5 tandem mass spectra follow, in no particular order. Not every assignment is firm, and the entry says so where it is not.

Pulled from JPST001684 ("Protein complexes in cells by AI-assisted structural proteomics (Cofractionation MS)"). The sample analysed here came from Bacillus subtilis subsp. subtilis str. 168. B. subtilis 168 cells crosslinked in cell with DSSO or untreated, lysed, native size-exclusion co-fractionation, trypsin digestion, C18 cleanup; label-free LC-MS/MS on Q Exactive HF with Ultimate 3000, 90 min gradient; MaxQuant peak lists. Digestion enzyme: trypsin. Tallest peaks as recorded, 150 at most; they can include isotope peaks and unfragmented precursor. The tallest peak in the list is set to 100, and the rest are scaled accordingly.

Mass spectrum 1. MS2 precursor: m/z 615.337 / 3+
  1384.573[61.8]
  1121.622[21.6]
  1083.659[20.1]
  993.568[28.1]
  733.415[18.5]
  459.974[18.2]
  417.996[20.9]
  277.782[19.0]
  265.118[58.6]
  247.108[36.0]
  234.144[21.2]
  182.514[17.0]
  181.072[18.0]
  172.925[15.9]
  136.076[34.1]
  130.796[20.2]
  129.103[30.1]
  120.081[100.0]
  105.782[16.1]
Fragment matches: [(993.57, "y8"), (1121.62, "y9 +Q"), (129.10, "y1-H2O"), (265.12, "a2"), (120.08, "imm(F)"), (136.08, "imm(Y)")]
Best hit: EYALFVQSIETFLRK
Confidence: low, 60%

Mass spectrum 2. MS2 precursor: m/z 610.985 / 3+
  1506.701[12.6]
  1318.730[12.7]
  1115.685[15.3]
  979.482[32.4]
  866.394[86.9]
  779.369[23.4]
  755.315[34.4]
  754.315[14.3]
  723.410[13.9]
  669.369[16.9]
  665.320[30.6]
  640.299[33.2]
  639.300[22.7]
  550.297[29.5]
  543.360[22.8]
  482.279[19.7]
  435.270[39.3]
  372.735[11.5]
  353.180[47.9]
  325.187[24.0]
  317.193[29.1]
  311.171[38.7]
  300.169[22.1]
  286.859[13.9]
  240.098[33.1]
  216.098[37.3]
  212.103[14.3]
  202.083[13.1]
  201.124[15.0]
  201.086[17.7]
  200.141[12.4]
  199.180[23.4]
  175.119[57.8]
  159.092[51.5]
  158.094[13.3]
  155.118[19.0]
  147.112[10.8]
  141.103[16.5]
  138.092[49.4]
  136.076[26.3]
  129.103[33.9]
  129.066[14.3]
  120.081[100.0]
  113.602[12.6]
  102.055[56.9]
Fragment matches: [(147.11, "y1 +K"), (138.09, "y2^2+ +Q"), (665.32, "b11^2+"), (129.10, "y1-H2O"), (317.19, "a3"), (102.06, "imm(E)"), (120.08, "imm(F)")]
Best hit: TSRFVNERMHANIQK
Confidence: low, 60%

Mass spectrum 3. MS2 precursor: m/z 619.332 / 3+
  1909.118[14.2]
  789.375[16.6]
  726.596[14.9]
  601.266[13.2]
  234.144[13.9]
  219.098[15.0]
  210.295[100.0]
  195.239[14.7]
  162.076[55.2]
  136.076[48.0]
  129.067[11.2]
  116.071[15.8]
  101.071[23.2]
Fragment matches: [(234.14, "y2 +SK"), (789.38, "y7"), (101.07, "imm(Q)"), (136.08, "imm(Y)")]
Best hit: ITEGLALQQIYSGFTSK
Confidence: low, 60%

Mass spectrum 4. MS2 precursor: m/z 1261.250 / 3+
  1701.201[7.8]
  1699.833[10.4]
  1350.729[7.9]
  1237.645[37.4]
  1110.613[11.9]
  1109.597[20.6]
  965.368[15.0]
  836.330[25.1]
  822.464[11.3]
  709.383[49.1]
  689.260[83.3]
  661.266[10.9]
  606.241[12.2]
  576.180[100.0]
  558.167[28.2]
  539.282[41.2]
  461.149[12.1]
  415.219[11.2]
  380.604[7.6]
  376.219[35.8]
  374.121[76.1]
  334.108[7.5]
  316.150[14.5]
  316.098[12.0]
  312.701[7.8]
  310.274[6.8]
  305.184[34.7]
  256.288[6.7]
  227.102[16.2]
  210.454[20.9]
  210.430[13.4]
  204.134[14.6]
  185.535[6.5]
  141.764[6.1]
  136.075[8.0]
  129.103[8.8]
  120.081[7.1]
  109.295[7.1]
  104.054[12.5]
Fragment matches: [(204.13, "y2 +GK"), (305.18, "y3 +T"), (376.22, "y4 +A"), (539.28, "y5 +Y"), (709.38, "y7 +GL"), (822.46, "y8 +L"), (1109.60, "y10 +C[+71.0371]I"), (1237.65, "y12 +GA"), (1350.73, "y13 +L"), (374.12, "b3 +[-17.0265]-QMM"), (461.15, "b4 +S"), (576.18, "b5 +D"), (689.26, "b6 +I"), (836.33, "b7 +F"), (965.37, "b8 +E"), (129.10, "y1-H2O"), (558.17, "b5-H2O"), (661.27, "a6"), (227.10, "internal-PE"), (316.15, "internal-SDI"), (334.11, "internal-MSD"), (415.22, "internal-SEVV"), (606.24, "internal-PESYE"), (104.05, "imm(M)"), (120.08, "imm(F)"), (136.08, "imm(Y)")]
Best hit: [-17.0265]-QMMSDIFESEVVVPESYESSC[+71.0371]LGAC[+71.0371]ILGLYATGK
Confidence: fairly high, 90%

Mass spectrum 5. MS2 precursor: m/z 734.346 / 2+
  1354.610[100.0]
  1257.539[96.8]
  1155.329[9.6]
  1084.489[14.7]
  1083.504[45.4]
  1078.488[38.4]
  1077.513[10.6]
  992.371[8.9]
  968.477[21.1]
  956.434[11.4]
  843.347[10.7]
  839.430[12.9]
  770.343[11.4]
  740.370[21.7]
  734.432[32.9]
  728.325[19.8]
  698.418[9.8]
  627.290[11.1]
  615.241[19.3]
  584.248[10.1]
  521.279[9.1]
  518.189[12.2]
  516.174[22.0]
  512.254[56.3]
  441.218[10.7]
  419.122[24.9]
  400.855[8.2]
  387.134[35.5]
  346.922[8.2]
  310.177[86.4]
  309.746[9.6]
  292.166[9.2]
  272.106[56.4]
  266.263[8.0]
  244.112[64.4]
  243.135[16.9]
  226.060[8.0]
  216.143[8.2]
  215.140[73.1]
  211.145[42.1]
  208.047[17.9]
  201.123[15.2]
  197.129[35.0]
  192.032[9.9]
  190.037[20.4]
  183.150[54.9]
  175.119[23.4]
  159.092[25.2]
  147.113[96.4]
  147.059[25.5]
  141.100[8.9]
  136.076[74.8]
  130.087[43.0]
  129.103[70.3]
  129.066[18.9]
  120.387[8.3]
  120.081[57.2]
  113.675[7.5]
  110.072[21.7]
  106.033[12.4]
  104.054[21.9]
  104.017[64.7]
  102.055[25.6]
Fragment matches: [(147.11, "y1 +K"), (310.18, "y2 +Y"), (441.22, "y3 +M"), (512.25, "y4 +A"), (627.29, "y5 +D"), (740.37, "y6 +I"), (839.43, "y7 +V"), (968.48, "y8 +E"), (1083.50, "y9 +D"), (1257.54, "y10 +C[+71.0371]"), (1354.61, "y11 +P"), (211.15, "b2 +IP"), (728.33, "b6"), (956.43, "b8 +ID"), (129.10, "y1-H2O"), (130.09, "y1-NH3"), (292.17, "y2-H2O"), (183.15, "a2"), (244.11, "internal-PC[+71.0371]-CO"), (272.11, "internal-PC[+71.0371]"), (387.13, "internal-PC[+71.0371]D"), (419.12, "internal-C[+71.0371]DE"), (516.17, "internal-PC[+71.0371]DE"), (518.19, "internal-C[+71.0371]DEV"), (615.24, "internal-PC[+71.0371]DEV"), (102.06, "imm(E)"), (104.05, "imm(M)"), (136.08, "imm(Y)")]
Best hit: IPC[+71.0371]DEVIDAMYK
Confidence: fairly high, 90%